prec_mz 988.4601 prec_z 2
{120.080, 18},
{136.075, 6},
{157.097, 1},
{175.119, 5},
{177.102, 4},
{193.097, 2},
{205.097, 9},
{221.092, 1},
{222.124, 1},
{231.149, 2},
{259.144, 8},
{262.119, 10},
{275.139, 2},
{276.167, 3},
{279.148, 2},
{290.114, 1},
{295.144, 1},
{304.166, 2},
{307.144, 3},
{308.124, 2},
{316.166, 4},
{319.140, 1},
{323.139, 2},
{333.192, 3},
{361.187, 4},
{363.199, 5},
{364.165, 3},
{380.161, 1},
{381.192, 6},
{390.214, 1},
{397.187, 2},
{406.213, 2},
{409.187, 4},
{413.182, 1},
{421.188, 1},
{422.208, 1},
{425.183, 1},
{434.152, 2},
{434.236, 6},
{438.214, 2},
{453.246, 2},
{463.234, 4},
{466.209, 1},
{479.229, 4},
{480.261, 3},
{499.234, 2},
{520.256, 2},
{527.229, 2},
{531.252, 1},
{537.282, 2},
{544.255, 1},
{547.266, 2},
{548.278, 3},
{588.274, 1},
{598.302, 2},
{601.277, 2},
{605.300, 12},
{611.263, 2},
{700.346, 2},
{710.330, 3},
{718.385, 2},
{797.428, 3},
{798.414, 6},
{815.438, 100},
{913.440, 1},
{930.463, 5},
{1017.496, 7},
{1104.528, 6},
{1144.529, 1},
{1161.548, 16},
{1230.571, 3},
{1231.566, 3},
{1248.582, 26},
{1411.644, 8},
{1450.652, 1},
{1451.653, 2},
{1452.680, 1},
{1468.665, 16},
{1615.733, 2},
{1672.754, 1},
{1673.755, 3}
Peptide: VGFGFGYSGSSDPLGNASTR
Match probability: 99%
Other candidates: none
Elemental formula: C86H126N24O30; Calculated mass: 1974.9072 Da; Precursor error: -0.8 ppm; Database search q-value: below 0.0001; Measured neutral mass: 1974.906 Da
Peak labels: 120.080 is imm. F, 136.075 is imm. Y, 157.097 is b2, 175.119 is y1, 177.102 is GF-CO internal, 193.097 is GY-CO internal, 205.097 is GF internal, 221.092 is GY internal, 262.119 is GFG internal, 276.167 is y2, 290.114 is GYS-H2O internal, 304.166 is b3, 308.124 is GYS internal, 333.192 is a4, 361.187 is b4, 363.199 is y3, 409.187 is GFGF internal, 425.183 is GFGY internal, 434.236 is y4, 453.246 is PLGNA internal, 531.252 is y5-NH3, 544.255 is y11-NH3++, 547.266 is b6-H2O, 548.278 is y5, 588.274 is y6-NH3, 605.300 is y6, 710.330 is b7-H2O, 718.385 is y7, 797.428 is y8-H2O, 798.414 is y8-NH3, 815.438 is y8, 913.440 is y9-NH3, 930.463 is y9, 1017.496 is y10, 1104.528 is y11, 1144.529 is y12-NH3, 1161.548 is y12, 1230.571 is y13-H2O, 1231.566 is y13-H2O isotope, 1248.582 is y13, 1411.644 is y14, 1450.652 is y15-H2O, 1468.665 is y15, 1615.733 is y16, 1672.754 is y17, 1673.755 is y17 isotope

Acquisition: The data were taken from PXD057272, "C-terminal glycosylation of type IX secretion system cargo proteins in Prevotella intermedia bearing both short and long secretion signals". Organism of origin: Prevotella intermedia ATCC 25611 = DSM 20706. Recorded for this sample: strain: ATCC 25611; medium: brain-heart infusion and tryptic soy broth with hemin, vitamin K and cysteine; time: 24 h growth. The proteins were cleaved with trypsin. The mass spectrometer was Orbitrap Fusion Lumos.